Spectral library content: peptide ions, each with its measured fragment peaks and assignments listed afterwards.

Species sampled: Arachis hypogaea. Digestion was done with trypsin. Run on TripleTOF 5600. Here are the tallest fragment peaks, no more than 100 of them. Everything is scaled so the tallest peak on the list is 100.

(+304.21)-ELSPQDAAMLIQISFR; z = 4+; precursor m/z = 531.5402
101.072 : 14 [imm Q]
143.100 : 14
145.098 : 16
147.108 : 17
158.090 : 24 [y1-NH3]
175.117 : 76 [y1]
197.128 : 14
199.179 : 19
201.181 : 18
207.112 : 31
219.193 : 22
221.191 : 12
226.121 : 23
242.152 : 23
244.090 : 16
258.108 : 15 [internal DAA]
298.098 : 12
305.203 : 26
305.204 : 25
305.214 : 27 [cleaved tag]
309.120 : 11
316.682 : 12 [y5-H2O^2]
322.181 : 14
341.145 : 100 [internal PQD]
365.096 : 22
369.142 : 12
371.199 : 24
388.234 : 23
389.146 : 12
390.307 : 21
392.198 : 11 [y3-NH3]
406.263 : 22 [a1]
409.212 : 43 [y3]
409.231 : 52
412.193 : 21
417.298 : 11
418.290 : 98
418.307 : 57
434.102 : 13
434.128 : 15
434.242 : 86
434.257 : 89 [b1]
434.271 : 31
451.323 : 15
455.232 : 19
478.764 : 15
483.218 : 16
488.259 : 14
499.258 : 40
501.335 : 13
517.264 : 44
517.289 : 37
517.358 : 40
517.381 : 29
519.335 : 14 [a2]
522.282 : 11
522.307 : 67 [y4]
523.268 : 17
523.789 : 11
538.272 : 15
540.275 : 15
547.195 : 11
547.330 : 50 [b2]
547.352 : 66
576.273 : 11
588.381 : 17
588.405 : 17
614.268 : 16
616.344 : 14
616.364 : 44 [b3-H2O]
617.353 : 14
630.343 : 34
630.366 : 65
632.361 : 27 [y5-H2O]
633.348 : 19 [y5-NH3]
634.361 : 78 [b3]
634.391 : 44
650.336 : 12
650.367 : 81 [y5]
651.356 : 31
657.419 : 17
659.312 : 12
675.428 : 11
699.347 : 16
715.499 : 11
728.415 : 12
743.435 : 23
743.453 : 22
763.429 : 12
763.454 : 54 [y6]
796.418 : 16
876.532 : 16 [y7]
974.545 : 18
1007.575 : 11 [y8]
1045.573 : 12
1116.595 : 20 [b8]
1168.541 : 19
1264.682 : 18 [y11]
1267.642 : 15
1299.613 : 11
Confidence in the match: near certain, 99%

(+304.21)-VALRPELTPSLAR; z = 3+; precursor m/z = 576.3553
110.070 : 86
136.076 : 50
138.035 : 26
140.051 : 19
141.097 : 35
143.101 : 38
145.100 : 18
147.107 : 26
153.105 : 21
158.092 : 18 [y1-NH3]
159.089 : 26
159.099 : 31
160.088 : 27
163.107 : 23
175.116 : 47 [y1]
199.105 : 14
201.118 : 17
201.182 : 100
203.184 : 42
219.193 : 63
221.190 : 22
280.160 : 13
305.208 : 38
321.204 : 29
323.213 : 24
323.232 : 17
324.132 : 8
342.217 : 11 [y3-NH3]
359.232 : 10
376.288 : 8 [a1]
401.289 : 8
404.279 : 70 [b1]
406.239 : 17
418.286 : 22
420.248 : 15
423.215 : 9
434.246 : 42
440.288 : 16
442.280 : 10
446.280 : 9 [y4]
451.301 : 36
451.323 : 39
461.308 : 11
467.305 : 14
468.236 : 8
475.301 : 8
475.318 : 18 [b2]
488.250 : 9
491.272 : 9
513.311 : 8
543.316 : 22 [y5]
543.344 : 9
566.346 : 9
568.960 : 9
570.329 : 18 [y10^2]
572.332 : 9
582.335 : 14
588.390 : 9
593.355 : 8
600.360 : 11
601.354 : 10
614.316 : 8
620.342 : 16
663.384 : 10
666.396 : 10
685.414 : 11
689.407 : 9
697.374 : 10
702.447 : 11
740.429 : 16 [y7-NH3]
757.445 : 19 [y7]
788.423 : 11
790.973 : 12
798.397 : 8
880.535 : 10
895.572 : 8
933.511 : 8
938.486 : 10
966.521 : 11 [y9-NH3]
983.550 : 42 [y9]
983.580 : 21
1009.575 : 15
1036.657 : 11
1103.576 : 8
1184.744 : 11 [b8]
1255.704 : 9
1350.791 : 11 [b10-H2O]
1381.754 : 15
1391.709 : 9
1421.812 : 12
1422.861 : 18
1423.823 : 12
1438.780 : 22
1497.847 : 8
1508.865 : 14
1547.854 : 14
1581.909 : 17
1584.945 : 15
1727.034 : 88 [prec]
1867.974 : 18
Confidence in the match: near certain, 99%

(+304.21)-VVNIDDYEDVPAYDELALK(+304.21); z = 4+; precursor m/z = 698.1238
129.101 : 5
136.074 : 82 [imm Y]
139.083 : 5
141.089 : 7
141.101 : 25 [internal PA-CO]
143.100 : 14
145.096 : 4
145.107 : 10
147.107 : 11
157.132 : 5
159.104 : 4
163.110 : 4
169.096 : 34 [internal PA]
183.112 : 4
187.105 : 5
187.120 : 4
200.139 : 5 [internal NI-CO]
201.182 : 35
203.184 : 11
205.189 : 10
207.111 : 5
214.119 : 6 [internal VN]
217.079 : 5 [internal ED-CO]
219.192 : 27
221.193 : 7
223.200 : 8
227.066 : 6 [internal ED-H2O]
228.132 : 5 [internal NI]
229.118 : 4 [internal ID]
231.062 : 4 [internal DD]
233.130 : 6
245.075 : 15 [internal ED]
251.102 : 16 [internal DY-CO]
251.113 : 4
255.087 : 11
259.094 : 5
265.120 : 5 [internal YE-CO]
279.099 : 14 [internal DY]
293.115 : 8 [internal YE]
304.168 : 8
304.221 : 4
305.210 : 21 [cleaved tag]
332.160 : 15 [internal PAY]
344.145 : 5 [internal IDD]
350.136 : 4 [internal AYD]
358.164 : 8
376.246 : 14
376.285 : 14 [a1]
401.188 : 4
403.287 : 4
404.279 : 100 [b1]
405.268 : 5
408.140 : 21 [internal DYE]
413.164 : 5
429.187 : 5
447.172 : 10
447.191 : 44
451.317 : 87 [y1]
475.354 : 4 [a2]
503.322 : 7
503.350 : 52 [b2]
523.169 : 5 [internal DDYE]
548.221 : 4
548.244 : 6
558.212 : 4
563.358 : 4
564.400 : 43 [y2]
564.425 : 14
565.388 : 7
576.232 : 25 [internal PAYDE]
586.381 : 6
617.388 : 73 [b3]
617.419 : 13
635.426 : 26
635.452 : 26 [y3]
661.326 : 7
689.318 : 7
730.471 : 15 [b4]
730.508 : 4 [y4-H2O]
748.526 : 7 [y4]
760.380 : 4
800.478 : 9
800.505 : 6
845.482 : 8
845.512 : 15 [b5]
877.568 : 6 [y5]
960.526 : 54 [b6]
960.563 : 21
961.480 : 4
992.598 : 7 [y6]
1123.590 : 5 [b7]
1123.624 : 4
1155.649 : 5 [y7]
1323.744 : 7 [y9]
1323.755 : 4
1323.781 : 5
1367.639 : 16 [b9]
1367.691 : 21
1466.721 : 5 [b10]
1466.753 : 6
Confidence in the match: near certain, 99%

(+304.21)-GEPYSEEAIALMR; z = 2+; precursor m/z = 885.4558
143.105 : 1
145.107 : 1
175.117 : 3 [y1]
201.180 : 4
219.192 : 2
301.130 : 1
305.212 : 1 [cleaved tag]
341.223 : 1
362.232 : 6 [b1]
451.319 : 2
463.277 : 5 [a2]
490.280 : 1 [y4]
491.274 : 12 [b2]
674.414 : 2
751.389 : 1 [b4]
803.441 : 1 [y7]
1004.435 : 1
1008.634 : 2
1009.586 : 1
1020.538 : 1
1111.586 : 1
1167.546 : 2 [b8]
1279.632 : 9 [y11]
1279.671 : 4
1280.606 : 5
1280.654 : 6
1465.626 : 1
1465.694 : 13
1465.734 : 3
1465.768 : 2
1467.693 : 1
1751.910 : 1
1769.903 : 100 [prec]
Confidence in the match: near certain, 99%